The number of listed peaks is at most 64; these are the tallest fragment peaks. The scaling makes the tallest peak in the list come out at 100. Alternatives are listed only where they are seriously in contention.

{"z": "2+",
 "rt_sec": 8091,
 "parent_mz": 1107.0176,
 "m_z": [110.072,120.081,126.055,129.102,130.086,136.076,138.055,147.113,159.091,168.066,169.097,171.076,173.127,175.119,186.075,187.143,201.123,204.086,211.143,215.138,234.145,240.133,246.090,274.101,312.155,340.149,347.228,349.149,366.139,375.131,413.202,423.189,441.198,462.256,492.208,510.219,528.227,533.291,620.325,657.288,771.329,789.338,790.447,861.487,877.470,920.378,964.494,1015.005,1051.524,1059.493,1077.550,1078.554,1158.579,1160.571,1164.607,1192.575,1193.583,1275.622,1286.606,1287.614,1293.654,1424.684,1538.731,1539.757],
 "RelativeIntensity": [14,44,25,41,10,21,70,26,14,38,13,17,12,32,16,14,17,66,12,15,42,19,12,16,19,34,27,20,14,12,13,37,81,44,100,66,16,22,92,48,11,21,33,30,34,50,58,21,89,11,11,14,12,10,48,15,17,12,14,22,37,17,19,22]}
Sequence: [Gln->pyro-Glu]-QDLTSFNMELSSSGISADLSK (prob. 0.99)
Matched intensity: 62% | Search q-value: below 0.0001 | Protein match: Integrin alpha-L (Itgal, P24063) | Location: 338-358 | Precursor neutral mass: 2212.021 Da
Ion assignments: 120.081 is F immonium, 129.102 is y1-H2O, 130.086 is y1-NH3, 147.113 is y1, 173.127 is int LS-CO, 187.143 is int LT-CO, 201.123 is int LS, 215.138 is int LT, 234.145 is y2, 246.090 is int NM, 274.101 is int SAD, 312.155 is a3, 340.149 is b3, 347.228 is y3, 349.149 is int SFN, 375.131 is int NME, 413.202 is a4, 423.189 is b4-H2O, 441.198 is b4, 462.256 is y4, 510.219 is b5-H2O, 528.227 is b5, 533.291 is y5, 620.325 is y6, 657.288 is b6-H2O, 771.329 is b7-H2O, 789.338 is b7, 877.470 is y9, 920.378 is b8, 964.494 is y10, 1051.524 is y11, 1164.607 is y12, 1293.654 is y13, 1424.684 is y14, 1538.731 is y15

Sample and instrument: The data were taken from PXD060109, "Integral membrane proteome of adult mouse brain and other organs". Source organism: Mus musculus. Sample conditions: genotype: wild type; material: spleen; extract: integral membrane fraction (carbonate-extracted); time: adult. The proteins had been digested by trypsin.